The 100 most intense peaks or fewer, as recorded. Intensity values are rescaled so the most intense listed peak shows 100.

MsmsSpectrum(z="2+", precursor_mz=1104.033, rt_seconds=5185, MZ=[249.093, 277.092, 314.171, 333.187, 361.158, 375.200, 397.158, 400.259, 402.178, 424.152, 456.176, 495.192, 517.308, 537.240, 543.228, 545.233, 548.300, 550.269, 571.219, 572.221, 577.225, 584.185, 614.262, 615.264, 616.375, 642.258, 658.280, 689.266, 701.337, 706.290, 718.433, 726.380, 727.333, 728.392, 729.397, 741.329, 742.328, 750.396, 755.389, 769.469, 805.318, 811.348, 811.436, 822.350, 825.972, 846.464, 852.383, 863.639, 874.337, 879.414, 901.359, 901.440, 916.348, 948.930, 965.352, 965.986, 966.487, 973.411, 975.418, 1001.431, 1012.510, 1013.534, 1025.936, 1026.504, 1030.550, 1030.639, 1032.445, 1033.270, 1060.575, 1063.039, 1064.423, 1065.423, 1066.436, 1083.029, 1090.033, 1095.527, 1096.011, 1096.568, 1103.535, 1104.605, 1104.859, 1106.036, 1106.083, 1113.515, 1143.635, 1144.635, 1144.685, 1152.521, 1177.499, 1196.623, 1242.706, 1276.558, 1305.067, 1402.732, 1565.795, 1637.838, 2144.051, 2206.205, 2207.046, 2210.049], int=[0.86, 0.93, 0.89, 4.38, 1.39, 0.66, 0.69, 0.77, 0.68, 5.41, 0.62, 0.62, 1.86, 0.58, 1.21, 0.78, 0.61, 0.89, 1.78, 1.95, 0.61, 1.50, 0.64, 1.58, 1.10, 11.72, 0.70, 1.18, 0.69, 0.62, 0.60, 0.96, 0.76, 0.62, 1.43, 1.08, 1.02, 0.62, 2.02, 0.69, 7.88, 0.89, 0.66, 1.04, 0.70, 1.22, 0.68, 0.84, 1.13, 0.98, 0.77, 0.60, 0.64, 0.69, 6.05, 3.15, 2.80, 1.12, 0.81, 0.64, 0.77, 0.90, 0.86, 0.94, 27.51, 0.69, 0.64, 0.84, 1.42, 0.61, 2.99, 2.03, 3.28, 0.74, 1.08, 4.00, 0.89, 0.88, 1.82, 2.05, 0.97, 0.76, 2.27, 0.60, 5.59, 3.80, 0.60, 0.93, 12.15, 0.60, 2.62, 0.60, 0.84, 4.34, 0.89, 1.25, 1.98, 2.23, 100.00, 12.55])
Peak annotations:
- parent, 2207.046
- y_10, 1030.550
- b_9, 1177.499
- b_5, 642.258
- b_6, 805.318
- b_7, 965.352
- y_11, 1143.635
- b_3, 424.152
- y_3, 333.187
- y_13, 1402.732
- y_11 isotope, 1144.635
- y_17^2+, 965.986
- b_8, 1064.423
- y_17^2+ isotope, 966.487
- y_12, 1242.706
- b_8 isotope, 1065.423
- y_5, 517.308
- b_4, 571.219
- y_8, 846.464
- a_4, 543.228
- y_6, 616.375
- y_10-NH3, 1013.534
- y_14, 1565.795
- a_2, 249.093
- a_5, 614.262
Assignment: M[Oxidation]EFFAYC[Carbamidomethyl]VLPSETVLAASR - 99%
Modified residues: oxidation on M1 and carbamidomethylation on C7; Molecular formula: C99H151N23O30S2; Matched intensity: 71%; Bond coverage: 12 of 18; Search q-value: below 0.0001; Precursor neutral mass: 2206.051 Da; Stretches of unproven order: M1-E2, P10-S11, E12-T13, L15-A16, A17-R19

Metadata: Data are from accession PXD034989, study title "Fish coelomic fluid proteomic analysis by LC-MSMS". Protein cleavage by trypsin. MS instrument: timsTOF Pro.